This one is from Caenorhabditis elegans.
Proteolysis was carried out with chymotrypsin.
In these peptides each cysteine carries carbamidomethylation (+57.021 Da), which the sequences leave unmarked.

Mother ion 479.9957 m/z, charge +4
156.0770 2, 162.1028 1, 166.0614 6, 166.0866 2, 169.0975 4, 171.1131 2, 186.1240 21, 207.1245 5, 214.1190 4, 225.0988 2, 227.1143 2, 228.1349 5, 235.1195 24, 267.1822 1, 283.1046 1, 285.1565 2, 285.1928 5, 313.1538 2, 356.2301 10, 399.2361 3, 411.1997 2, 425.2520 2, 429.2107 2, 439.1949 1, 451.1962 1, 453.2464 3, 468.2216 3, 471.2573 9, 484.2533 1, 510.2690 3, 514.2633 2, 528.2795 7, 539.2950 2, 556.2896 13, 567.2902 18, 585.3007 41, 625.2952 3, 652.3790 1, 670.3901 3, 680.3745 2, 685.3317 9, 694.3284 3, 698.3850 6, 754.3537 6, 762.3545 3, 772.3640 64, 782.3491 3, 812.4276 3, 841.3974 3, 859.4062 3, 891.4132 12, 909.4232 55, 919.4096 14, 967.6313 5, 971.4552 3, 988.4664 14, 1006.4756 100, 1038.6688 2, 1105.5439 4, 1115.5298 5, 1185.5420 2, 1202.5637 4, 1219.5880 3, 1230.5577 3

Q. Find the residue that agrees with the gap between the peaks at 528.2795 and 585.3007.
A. The spacing of 57.0212 matches glycine (G), whose residue mass is 57.0215.

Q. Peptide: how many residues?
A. Number of residues: 18.

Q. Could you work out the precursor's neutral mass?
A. 1915.954 Da, i.e. (m/z − 1.00728) × 4.

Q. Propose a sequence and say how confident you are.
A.
#1 KGVADGGINVPHSESRFF | secure, 99%

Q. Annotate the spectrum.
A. {"166.0866": "y(1)", "169.0975": "b(2)-NH3", "171.1131": "int VA", "186.1240": "b(2)", "207.1245": "int PH-CO", "214.1190": "int NV", "225.0988": "int HS", "228.1349": "int IN", "235.1195": "int PH", "267.1822": "b(3)-H2O", "285.1565": "int GIN", "285.1928": "b(3)", "313.1538": "y(2)", "356.2301": "b(4)", "451.1962": "int PHSE", "453.2464": "b(5)-H2O", "471.2573": "b(5)", "510.2690": "b(6)-H2O", "528.2795": "b(6)", "556.2896": "y(4)", "567.2902": "b(7)-H2O", "585.3007": "b(7)", "670.3901": "a(8)", "680.3745": "b(8)-H2O", "685.3317": "y(5)", "694.3284": "int PHSESR", "698.3850": "b(8)", "754.3537": "y(6)-H2O", "772.3640": "y(6)", "812.4276": "b(9)", "891.4132": "y(7)-H2O", "909.4232": "y(7)", "988.4664": "y(8)-H2O", "1006.4756": "y(8)", "1105.5439": "y(9)", "1202.5637": "y(10)-NH3", "1219.5880": "y(10)"}